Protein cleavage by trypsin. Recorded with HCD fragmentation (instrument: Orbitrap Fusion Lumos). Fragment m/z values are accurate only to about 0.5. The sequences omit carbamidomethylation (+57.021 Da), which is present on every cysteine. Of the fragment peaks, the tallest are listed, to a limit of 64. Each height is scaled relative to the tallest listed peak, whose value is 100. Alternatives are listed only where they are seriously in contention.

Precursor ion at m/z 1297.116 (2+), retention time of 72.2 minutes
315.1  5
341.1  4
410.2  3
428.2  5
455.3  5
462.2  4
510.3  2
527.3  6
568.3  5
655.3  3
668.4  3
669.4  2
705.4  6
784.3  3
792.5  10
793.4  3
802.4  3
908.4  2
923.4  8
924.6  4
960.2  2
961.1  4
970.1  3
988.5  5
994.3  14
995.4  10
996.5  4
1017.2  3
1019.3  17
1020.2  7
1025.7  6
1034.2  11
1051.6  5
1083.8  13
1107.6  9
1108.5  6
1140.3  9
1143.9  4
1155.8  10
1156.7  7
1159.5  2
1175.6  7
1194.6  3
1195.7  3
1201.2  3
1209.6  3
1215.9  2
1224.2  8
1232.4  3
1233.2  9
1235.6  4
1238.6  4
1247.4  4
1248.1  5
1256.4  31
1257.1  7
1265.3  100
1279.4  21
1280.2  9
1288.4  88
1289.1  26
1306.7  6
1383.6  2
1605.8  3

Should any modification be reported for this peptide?
Yes, this peptide has oxidation on M7.

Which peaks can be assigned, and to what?
341.1 (y3); 455.3 (y4); 568.3 (y5); 705.4 (y6); 792.5 (y7); 923.4 (y8); 1107.6 (y10); 1235.6 (y11); 1306.7 (y12); 1605.8 (y15); 970.1 (y18^2); 1034.2 (y19^2); 1083.8 (y20^2); 1140.3 (y21^2); 1175.6 (y22^2); 315.1 (b3); 428.2 (b4); 527.3 (b5); 655.3 (b6); 802.4 (b7); 988.5 (b9); 1159.5 (b11); 1155.8 (b22^2); 410.2 (b4-18); 510.3 (b5-17); 784.3 (b7-18); 1288.4 (precursor-18^2); 793.4 (y7+i); 924.6 (y8+i); 1108.5 (y10+i)

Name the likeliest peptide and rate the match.
ENALVQM[Oxidation]ADGNQAQLAMSHLNGHK
Assignment confidence: 99%
Other contenders: n/a

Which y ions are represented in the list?
y3, y4, y5, y6, y7, y8, y10, y11, y12, y15, y18, y19, y20, y21 and y22.

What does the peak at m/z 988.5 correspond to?
m/z 988.5 corresponds to b9, i.e. the first 9 residues (ENALVQMAD), charge 1+.

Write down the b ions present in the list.
b3, b4, b5, b6, b7, b9, b11 and b22.

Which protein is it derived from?
Polypyrimidine tract-binding protein 1 (PTBP1, P26599), residues 401 to 424.